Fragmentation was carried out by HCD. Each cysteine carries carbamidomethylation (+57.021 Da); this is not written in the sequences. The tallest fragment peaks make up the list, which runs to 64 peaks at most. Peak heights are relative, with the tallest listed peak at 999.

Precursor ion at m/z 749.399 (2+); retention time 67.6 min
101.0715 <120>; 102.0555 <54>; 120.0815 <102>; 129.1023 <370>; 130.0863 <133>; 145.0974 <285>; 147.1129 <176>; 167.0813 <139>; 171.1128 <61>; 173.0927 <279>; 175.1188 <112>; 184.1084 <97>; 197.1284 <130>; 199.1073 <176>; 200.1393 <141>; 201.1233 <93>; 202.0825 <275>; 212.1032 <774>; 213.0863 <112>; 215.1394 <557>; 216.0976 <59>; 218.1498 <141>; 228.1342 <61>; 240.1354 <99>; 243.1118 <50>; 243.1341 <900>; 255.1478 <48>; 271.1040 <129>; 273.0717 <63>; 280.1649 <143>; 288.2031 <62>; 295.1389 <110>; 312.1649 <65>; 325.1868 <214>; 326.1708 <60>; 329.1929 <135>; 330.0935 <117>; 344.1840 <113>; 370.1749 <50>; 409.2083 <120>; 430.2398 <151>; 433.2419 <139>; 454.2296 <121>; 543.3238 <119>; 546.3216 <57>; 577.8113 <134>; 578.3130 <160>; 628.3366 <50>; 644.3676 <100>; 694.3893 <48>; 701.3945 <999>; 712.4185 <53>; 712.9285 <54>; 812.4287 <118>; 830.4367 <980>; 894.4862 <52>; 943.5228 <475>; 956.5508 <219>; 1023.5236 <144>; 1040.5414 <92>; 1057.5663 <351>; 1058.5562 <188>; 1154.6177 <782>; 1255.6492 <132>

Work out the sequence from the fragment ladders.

The 2+ precursor at m/z 749.399 corresponds to a neutral mass of 1496.783 Da.

y-ion series, C-terminus onward, starting at 19.018 (water plus a proton):
y1 175.1188: +156.1010 = R
y3 329.1929: +154.0741 = a gap that fits G + P (order open)
y4 430.2398: +101.0469 = T
y5 543.3238: +113.0840 = L/I
y6 644.3676: +101.0438 = T
y7 701.3945: +57.0269 = G
y8 830.4367: +129.0422 = E
y9 943.5228: +113.0861 = L/I
y10 1057.5663: +114.0435 = N
y11 1154.6177: +97.0514 = P
Step from the final y ion to the whole peptide (MH+): 343.17 = a gap (residues unknown)

In the b series, reading runs from the N-terminus and begins at a proton (1.007):
b2 243.1341: +242.1268 = a gap that fits E + L/I, or K + N (order open)
b3 344.1840: +101.0499 = T

Putting the steps together: [242.1268 Da]TPNLEGTLT[154.0741 Da]R. This is not a full sequence. Each L may be isoleucine.

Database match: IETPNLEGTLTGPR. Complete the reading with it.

IE weighs 242.127, for the gap of 242.1268.
GP weighs 154.074, for the gap of 154.0741.
Whole peptide: calculated 1496.783 Da, measured 1496.783.

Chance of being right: 0.99
Labelled peaks:
y1 175.1188
y3 329.1929
y4 430.2398
y5 543.3238
y6 644.3676
y7 701.3945
y8 830.4367
y9 943.5228
y10 1057.5663
y11 1154.6177
y11^2 577.8113
y12^2 628.3366
b2 243.1341
b3 344.1840
y2-17 255.1478
y3-17 312.1649
y8-18 812.4287
y10-17 1040.5414
b3-18 326.1708
a2 215.1394
internal TP-28 171.1128
internal PN-28 184.1084
internal TP 199.1073
internal NL-28 200.1393
internal PN 212.1032
internal NL 228.1342
internal PNL 325.1868
internal PNLE 454.2296
immonium E 102.0555
y11^2+i 578.3130